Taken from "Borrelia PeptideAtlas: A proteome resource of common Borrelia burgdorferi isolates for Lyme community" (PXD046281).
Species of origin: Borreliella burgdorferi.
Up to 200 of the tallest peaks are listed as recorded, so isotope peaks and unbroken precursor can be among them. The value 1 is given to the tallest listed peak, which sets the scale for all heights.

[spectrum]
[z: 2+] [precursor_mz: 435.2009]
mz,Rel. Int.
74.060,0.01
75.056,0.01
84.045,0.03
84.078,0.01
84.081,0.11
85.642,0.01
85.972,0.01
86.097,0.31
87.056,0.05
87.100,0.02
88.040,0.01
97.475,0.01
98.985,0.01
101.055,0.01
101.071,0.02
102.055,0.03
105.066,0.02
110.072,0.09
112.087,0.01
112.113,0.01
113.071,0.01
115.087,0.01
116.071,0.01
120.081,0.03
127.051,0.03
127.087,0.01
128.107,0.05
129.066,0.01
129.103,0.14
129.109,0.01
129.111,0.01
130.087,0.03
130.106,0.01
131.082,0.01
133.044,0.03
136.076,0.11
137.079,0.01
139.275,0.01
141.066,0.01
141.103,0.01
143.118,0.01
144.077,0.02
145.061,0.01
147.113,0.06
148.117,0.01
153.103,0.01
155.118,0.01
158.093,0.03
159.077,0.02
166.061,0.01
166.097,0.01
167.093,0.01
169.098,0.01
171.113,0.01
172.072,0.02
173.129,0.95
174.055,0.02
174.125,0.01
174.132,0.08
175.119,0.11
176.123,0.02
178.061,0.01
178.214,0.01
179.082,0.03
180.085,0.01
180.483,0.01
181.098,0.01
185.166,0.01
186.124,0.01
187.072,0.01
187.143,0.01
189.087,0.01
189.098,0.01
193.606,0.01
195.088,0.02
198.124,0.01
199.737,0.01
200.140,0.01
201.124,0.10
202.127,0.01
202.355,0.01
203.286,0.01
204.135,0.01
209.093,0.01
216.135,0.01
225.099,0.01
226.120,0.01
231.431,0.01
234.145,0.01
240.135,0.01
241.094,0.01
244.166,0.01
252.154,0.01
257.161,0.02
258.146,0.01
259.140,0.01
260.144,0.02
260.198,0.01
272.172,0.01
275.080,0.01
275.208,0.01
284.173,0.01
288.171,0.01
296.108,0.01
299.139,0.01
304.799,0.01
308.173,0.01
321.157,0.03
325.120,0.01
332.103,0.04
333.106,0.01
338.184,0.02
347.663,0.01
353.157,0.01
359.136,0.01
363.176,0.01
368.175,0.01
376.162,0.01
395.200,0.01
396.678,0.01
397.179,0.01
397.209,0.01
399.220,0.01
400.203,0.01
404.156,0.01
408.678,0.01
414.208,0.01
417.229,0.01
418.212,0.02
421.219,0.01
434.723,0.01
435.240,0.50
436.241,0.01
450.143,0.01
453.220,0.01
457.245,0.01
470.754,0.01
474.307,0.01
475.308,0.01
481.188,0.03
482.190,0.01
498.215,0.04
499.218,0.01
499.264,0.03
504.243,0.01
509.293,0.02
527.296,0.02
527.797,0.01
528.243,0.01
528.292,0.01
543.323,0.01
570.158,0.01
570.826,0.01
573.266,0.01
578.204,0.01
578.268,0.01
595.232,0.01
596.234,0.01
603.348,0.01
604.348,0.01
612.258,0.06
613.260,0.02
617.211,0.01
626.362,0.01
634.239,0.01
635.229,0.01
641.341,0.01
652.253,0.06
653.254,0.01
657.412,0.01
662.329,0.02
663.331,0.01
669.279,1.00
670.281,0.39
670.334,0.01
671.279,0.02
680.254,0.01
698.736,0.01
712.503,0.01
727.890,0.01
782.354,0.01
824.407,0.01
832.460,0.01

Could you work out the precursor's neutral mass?
Neutral mass = 2 × (m/z − 1.00728) = 868.387 Da.

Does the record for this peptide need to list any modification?
Yes, the peptide carries carbamidomethylation on C5.

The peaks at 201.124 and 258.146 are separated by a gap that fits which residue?
A gap of 57.022 fits glycine (G), residue mass 57.021.

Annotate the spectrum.
175.119: y(1)+ +R
338.184: y(2)+ +Y
498.215: y(3)+ +C[+57.0215]
612.258: y(4)+ +N
669.279: y(5)+ +G
201.124: b(2)+ +SI
258.146: b(3)+ +G
158.093: y(1)-NH3+
321.157: y(2)-NH3+
481.188: y(3)-NH3+
595.232: y(4)-NH3+
652.253: y(5)-NH3+
240.135: b(3)-H2O+
173.129: a(2)+
143.118: internal-IG-CO
144.077: internal-GN-CO
171.113: internal-IG
172.072: internal-GN
275.080: internal-NC[+57.0215]
332.103: internal-GNC[+57.0215]
86.097: imm(L/I)
87.056: imm(N)
112.087: imm(R-NH3)
129.111: imm(R)
133.044: imm(C(cam))
136.076: imm(Y)
87.100: imm(L/I) M+1
137.079: imm(Y) M+1
174.132: a(2)+ M+1
176.123: y(1)+ M+1
202.127: b(2)+ M+1
333.106: internal-GNC[+57.0215] M+1
482.190: y(3)-NH3+ M+1
499.218: y(3)+ M+1
596.234: y(4)-NH3+ M+1
613.260: y(4)+ M+1
653.254: y(5)-NH3+ M+1
670.281: y(5)+ M+1
671.279: y(5)+ M+2

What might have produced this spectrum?
SIGNC[+57.0215]YR
Posterior probability: 99%

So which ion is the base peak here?
That peak, m/z 669.279, is y(5)+: the last 5 residues (GNCYR), charge 1+.

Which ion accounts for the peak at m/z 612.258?
m/z: 612.258 | Ion: y(4)+ | Description: the last 4 residues (NCYR), charge 1+

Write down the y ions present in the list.
y1, y2, y3, y4 and y5.